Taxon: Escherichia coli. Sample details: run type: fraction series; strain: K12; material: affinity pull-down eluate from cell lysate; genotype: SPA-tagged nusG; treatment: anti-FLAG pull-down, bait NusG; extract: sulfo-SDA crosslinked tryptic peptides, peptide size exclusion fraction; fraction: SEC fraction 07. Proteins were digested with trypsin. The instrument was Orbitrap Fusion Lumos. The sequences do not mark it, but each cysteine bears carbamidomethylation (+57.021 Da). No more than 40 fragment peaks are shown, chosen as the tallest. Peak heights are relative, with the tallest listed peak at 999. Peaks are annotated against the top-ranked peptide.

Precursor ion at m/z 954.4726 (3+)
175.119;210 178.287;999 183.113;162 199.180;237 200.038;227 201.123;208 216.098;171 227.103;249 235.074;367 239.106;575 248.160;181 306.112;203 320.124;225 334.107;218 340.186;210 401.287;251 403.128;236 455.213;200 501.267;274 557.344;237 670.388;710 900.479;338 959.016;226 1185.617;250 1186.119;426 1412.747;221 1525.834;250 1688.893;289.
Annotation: 175.119 is y1 +R | 401.287 is y3 +IL | 670.388 is y6 +PGD | 1412.747 is y13 | 1525.834 is y14 +L | 1688.893 is y15 +Y | 1185.617 is y22 2+ | 235.074 is b2 +SM[Oxidation] | 306.112 is b3 +A | 403.128 is b4-H2O | 334.107 is M[Oxidation]AD internal | 340.186 is PEI internal | 455.213 is PEID internal | 1186.119 is y22 2+ M+1
Leading candidate: SM[Oxidation]ADAPEIDGAVYLNGETNVKPGDILR (90%)
Formula: C122H197N33O44S | Backbone bonds with an ion: 9 of 26 | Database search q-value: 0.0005 | From protein: Ribosomal protein uS12 methylthiotransferase RimO (rimO, P0AEI5) | Observed mass: 2860.396 Da | Residues the ladder does not order: S1-M2, D4-A5, P6-V12, N15-K21, P22-D24